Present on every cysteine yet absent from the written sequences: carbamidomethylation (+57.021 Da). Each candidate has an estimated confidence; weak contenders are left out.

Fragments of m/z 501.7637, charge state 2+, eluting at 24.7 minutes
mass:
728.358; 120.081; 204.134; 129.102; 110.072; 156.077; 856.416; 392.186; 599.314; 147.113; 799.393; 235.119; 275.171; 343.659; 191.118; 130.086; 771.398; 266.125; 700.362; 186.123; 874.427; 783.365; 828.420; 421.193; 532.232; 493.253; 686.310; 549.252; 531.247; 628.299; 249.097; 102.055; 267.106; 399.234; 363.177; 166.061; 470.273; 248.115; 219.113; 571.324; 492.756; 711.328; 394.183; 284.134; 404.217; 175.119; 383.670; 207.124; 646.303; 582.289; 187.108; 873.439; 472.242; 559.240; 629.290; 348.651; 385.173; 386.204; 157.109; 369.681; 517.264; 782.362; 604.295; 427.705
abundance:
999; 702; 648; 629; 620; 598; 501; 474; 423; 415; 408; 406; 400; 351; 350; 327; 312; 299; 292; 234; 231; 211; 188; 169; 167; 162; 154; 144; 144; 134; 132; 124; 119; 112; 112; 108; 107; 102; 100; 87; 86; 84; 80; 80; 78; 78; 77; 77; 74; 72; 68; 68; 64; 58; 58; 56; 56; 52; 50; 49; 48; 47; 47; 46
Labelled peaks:
102.055	imm E
129.102	y1-18
130.086	y1-17
147.113	y1
186.123	y2-18
187.108	y2-17
204.134	y2
275.171	y3
386.204	y4-18
399.234	b3
404.217	y4
470.273	b4
492.756	precursor-18^2
493.253	precursor-17^2
571.324	a5
582.289	b5-17
599.314	b5
604.295	y6
700.362	a6
711.328	b6-17
728.358	b6
771.398	a7
782.362	b7-17
799.393	b7
828.420	a8
856.416	b8
Best match: RLEAEEAGK (confidence 99%)
Mods: none
Elemental formula: C41H71N13O16
Theoretical neutral mass: 1001.5142 Da
Precursor mass error: -1.3 ppm
Backbone bonds with an ion: 6 of 8
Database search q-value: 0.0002
Observed mass: 1001.513 Da
Residues the ladder does not order: R1-E3

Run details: Cleavage enzyme: trypsin. Spectra were recorded on Q Exactive using HCD fragmentation.